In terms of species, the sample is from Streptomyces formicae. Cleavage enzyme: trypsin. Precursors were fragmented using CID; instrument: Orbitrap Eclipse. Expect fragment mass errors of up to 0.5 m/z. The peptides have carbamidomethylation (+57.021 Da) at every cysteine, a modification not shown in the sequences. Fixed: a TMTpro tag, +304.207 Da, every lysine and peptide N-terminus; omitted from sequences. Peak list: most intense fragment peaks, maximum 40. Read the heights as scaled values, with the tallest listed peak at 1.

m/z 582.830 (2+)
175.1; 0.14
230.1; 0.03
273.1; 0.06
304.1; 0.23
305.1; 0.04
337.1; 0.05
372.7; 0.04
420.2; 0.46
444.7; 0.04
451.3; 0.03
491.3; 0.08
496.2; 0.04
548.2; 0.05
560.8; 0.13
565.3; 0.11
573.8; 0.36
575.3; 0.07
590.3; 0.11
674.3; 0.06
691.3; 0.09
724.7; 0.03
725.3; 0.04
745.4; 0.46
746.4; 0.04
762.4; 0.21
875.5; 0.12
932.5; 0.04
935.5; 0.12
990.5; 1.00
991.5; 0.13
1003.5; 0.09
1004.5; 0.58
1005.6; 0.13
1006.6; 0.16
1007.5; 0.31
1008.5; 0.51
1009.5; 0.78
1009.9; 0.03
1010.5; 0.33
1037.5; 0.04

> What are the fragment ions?
175.1: y1+
273.1: y2-NH3+
420.2: b1+
491.3: b2+
573.8: parent-H2O++
575.3: y5+
590.3: b3+
691.3: b4+
745.4: y7+
746.4: y7+ M+1
762.4: b5+
875.5: b6+
990.5: b7+
991.5: b7+ M+1

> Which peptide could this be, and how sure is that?
DAVTALDR
Match probability: 0.99
Lower-ranked matches: none

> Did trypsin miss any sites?
No.